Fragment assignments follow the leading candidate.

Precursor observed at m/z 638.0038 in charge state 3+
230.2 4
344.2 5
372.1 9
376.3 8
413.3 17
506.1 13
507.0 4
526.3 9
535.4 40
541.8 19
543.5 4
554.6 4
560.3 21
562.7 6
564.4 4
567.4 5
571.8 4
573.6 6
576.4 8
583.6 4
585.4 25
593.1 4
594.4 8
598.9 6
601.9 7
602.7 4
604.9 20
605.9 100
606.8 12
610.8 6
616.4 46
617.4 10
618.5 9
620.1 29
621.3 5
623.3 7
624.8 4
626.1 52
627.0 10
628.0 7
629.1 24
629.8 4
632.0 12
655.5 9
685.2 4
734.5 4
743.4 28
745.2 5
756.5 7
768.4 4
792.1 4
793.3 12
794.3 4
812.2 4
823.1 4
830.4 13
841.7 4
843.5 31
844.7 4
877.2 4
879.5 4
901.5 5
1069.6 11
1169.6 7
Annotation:
- 743.4: y7
- 830.4: y8 +S
- 901.5: y9 +A
- 1069.6: y11 +PA
- 535.4: y11++
- 793.3: y16++
- 655.5: b4
- 843.5: b6 +ST
- 541.8: b9++ +PAA
- 1169.6: b10 +S
- 585.4: b10++
- 756.5: b14++
- 526.3: y11-H2O++
- 576.4: b10-H2O++
- 632.0: prec-H2O+++
- 844.7: b6 M+1
Candidates:
1. [+229.1629]-PSQLSTPAASPSASEPR, probability 0.99
Calculated monoisotopic mass: 1910.9901 Da
Precursor mass error: -0.3 ppm
Explained intensity: 31%
Cleavages seen: 7 of 16
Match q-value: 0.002
Species: Homo sapiens

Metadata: The biological source of the sample is Homo sapiens. Experimental condition: fraction: 17. Digestion protease: trypsin. Spectra were recorded on Orbitrap Fusion Lumos using CID fragmentation. Fragment m/z values are accurate only to about 0.5.